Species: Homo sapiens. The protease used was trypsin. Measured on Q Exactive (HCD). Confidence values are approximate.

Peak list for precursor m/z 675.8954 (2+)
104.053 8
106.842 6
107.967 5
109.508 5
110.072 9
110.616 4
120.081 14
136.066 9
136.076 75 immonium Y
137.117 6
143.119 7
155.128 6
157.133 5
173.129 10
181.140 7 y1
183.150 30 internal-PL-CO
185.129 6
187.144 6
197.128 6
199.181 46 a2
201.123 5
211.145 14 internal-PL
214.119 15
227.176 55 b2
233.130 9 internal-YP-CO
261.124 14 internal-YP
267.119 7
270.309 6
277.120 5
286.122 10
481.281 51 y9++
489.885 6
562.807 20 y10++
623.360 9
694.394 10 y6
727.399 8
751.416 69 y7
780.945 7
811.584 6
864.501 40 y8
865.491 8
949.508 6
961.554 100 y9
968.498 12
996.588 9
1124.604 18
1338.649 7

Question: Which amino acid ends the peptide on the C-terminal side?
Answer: Residue: arginine (R).

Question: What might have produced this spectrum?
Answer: LLYPLGGQTNLR[Label:13C(6)] (99%)

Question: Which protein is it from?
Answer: Nucleoporin NUP188 (NUP188, Q5SRE5), residues 501 to 512.

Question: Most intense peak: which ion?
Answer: That's y9 at m/z 961.554, in other words the last 9 residues (PLGGQTNLR), charge 1+.